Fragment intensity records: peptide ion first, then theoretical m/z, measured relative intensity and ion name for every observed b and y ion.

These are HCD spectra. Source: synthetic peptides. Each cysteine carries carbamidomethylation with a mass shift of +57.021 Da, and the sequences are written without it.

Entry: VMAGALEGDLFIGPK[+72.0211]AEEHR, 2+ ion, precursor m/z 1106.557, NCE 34
BEGIN PEAKS
mass=175.12, height=60 (y1)
mass=231.12, height=12 (b2)
mass=312.18, height=16 (y2)
mass=430.21, height=13 (b5)
mass=441.22, height=7 (y3)
mass=570.26, height=5 (y4)
mass=641.30, height=7 (y5)
mass=841.42, height=4 (y6)
mass=844.39, height=8 (b9)
mass=938.47, height=30 (y7)
mass=995.49, height=100 (y8)
mass=1108.57, height=40 (y9)
mass=1255.64, height=32 (y10)
mass=1274.64, height=4 (b13)
mass=1368.73, height=29 (y11)
mass=1483.75, height=7 (y12)
mass=1540.78, height=33 (y13)
mass=1669.82, height=25 (y14)
mass=1782.90, height=10 (y15)
END PEAKS

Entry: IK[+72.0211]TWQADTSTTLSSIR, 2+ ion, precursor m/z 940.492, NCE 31
BEGIN PEAKS
mass=175.12, height=24 (y1)
mass=288.20, height=5 (y2)
mass=314.21, height=100 (b2)
mass=375.24, height=14 (y3)
mass=415.26, height=63 (b3)
mass=462.27, height=23 (y4)
mass=575.35, height=7 (y5)
mass=601.33, height=4 (b4)
mass=640.33, height=1 (y12(2+))
mass=676.40, height=10 (y6)
mass=729.39, height=5 (b5)
mass=753.38, height=1 (b13(2+))
mass=777.45, height=9 (y7)
mass=783.89, height=2 (y14(2+))
mass=800.43, height=1 (b6)
mass=853.44, height=1 (b15(2+))
mass=864.48, height=20 (y8)
mass=915.46, height=1 (b7)
mass=965.53, height=36 (y9)
mass=1016.50, height=1 (b8)
mass=1080.55, height=55 (y10)
mass=1151.59, height=81 (y11)
mass=1279.65, height=60 (y12)
mass=1465.73, height=28 (y13)
mass=1566.78, height=37 (y14)
mass=1766.89, height=1 (y15)
END PEAKS

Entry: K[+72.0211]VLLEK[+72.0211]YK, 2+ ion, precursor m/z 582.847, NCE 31
BEGIN PEAKS
mass=147.11, height=19 (y1)
mass=300.19, height=39 (b2)
mass=310.18, height=12 (y2)
mass=328.20, height=2 (b5(2+))
mass=413.28, height=23 (b3)
mass=433.26, height=1 (y6(2+))
mass=510.29, height=24 (y3)
mass=526.36, height=1 (b4)
mass=639.33, height=25 (y4)
mass=655.40, height=3 (b5)
mass=752.42, height=38 (y5)
mass=855.52, height=1 (b6)
mass=865.50, height=100 (y6)
mass=964.57, height=21 (y7)
END PEAKS

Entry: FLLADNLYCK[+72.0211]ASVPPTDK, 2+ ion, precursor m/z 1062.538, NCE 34
BEGIN PEAKS
mass=147.11, height=2 (y1)
mass=261.16, height=14 (b2)
mass=262.14, height=3 (y2)
mass=363.19, height=3 (y3)
mass=374.24, height=4 (b3)
mass=460.24, height=12 (y4)
mass=557.29, height=100 (y5)
mass=656.36, height=2 (y6)
mass=674.35, height=1 (b6)
mass=743.39, height=4 (y7)
mass=787.43, height=2 (b7)
mass=814.43, height=3 (y8)
mass=1014.55, height=1 (y9)
END PEAKS

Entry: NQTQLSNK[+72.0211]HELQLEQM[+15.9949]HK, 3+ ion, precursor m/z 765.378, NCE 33
BEGIN PEAKS
mass=147.11, height=22 (y1)
mass=243.11, height=100 (b2)
mass=284.17, height=32 (y2)
mass=344.16, height=19 (b3)
mass=431.21, height=16 (y3)
mass=472.22, height=4 (b4)
mass=559.27, height=22 (y4)
mass=562.28, height=8 (b9(2+))
mass=585.30, height=6 (b5)
mass=654.82, height=19 (y10(2+))
mass=688.31, height=24 (y5)
mass=754.88, height=12 (y11(2+))
mass=801.39, height=28 (y6)
mass=811.90, height=12 (y12(2+))
mass=855.42, height=67 (y13(2+))
mass=911.96, height=49 (y14(2+))
mass=929.45, height=21 (y7)
mass=975.99, height=20 (y15(2+))
mass=986.49, height=8 (b8)
mass=1026.51, height=73 (y16(2+))
mass=1042.54, height=30 (y8)
mass=1123.55, height=28 (b9)
mass=1171.58, height=24 (y9)
mass=1308.64, height=23 (y10)
mass=1709.83, height=5 (y13)
END PEAKS